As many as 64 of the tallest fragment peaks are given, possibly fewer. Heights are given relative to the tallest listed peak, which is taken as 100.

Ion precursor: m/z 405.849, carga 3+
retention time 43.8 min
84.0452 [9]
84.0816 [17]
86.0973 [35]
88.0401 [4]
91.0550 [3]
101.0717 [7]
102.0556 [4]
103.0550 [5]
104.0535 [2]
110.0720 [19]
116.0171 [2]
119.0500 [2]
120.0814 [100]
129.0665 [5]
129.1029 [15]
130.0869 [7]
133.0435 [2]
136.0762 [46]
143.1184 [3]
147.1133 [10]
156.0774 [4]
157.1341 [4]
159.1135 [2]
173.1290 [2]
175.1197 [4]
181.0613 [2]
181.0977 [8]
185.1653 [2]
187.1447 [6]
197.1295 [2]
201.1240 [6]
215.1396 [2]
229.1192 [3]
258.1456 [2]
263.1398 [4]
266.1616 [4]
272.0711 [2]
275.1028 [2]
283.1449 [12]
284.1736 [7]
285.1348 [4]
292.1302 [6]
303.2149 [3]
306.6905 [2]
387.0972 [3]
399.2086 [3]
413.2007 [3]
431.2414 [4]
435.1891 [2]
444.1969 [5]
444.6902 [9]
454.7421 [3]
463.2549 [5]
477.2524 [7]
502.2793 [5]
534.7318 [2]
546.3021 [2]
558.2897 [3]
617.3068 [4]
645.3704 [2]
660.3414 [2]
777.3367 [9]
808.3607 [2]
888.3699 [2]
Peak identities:
84.0452 → immonium Q-17
84.0816 → immonium K-17
88.0401 → immonium D
101.0717 → immonium Q
110.0720 → immonium H
120.0814 → immonium F
129.1029 → y1-18
130.0869 → y1-17
133.0435 → immonium C(cam)
136.0762 → immonium Y
147.1133 → y1
266.1616 → y2-18
283.1449 → a2
284.1736 → y2
285.1348 → internal FH
292.1302 → internal YQ
431.2414 → y3
444.1969 → y7-18^2
444.6902 → y7-17^2
502.2793 → y4
534.7318 → y8^2
617.3068 → y5
777.3367 → y6
888.3699 → y7-17
Peptide: FYQC[+57.0215]DAFHK
P(correct): 99%
Modifications: carbamidomethylation on C4
Calculated monoisotopic mass: 1214.5179 Da
Intensity explained: 66%
Precursor neutral mass: 1214.525 Da
Order not shown by the fragments: Y2-Q3

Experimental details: The material is from Nematostella vectensis. Experimental condition: material: whole polyps (3 females pooled); strain: North Carolina population; treatment: control (20 °C, normal conditions). Protease: trypsin. Data were collected with HCD fragmentation on Q Exactive.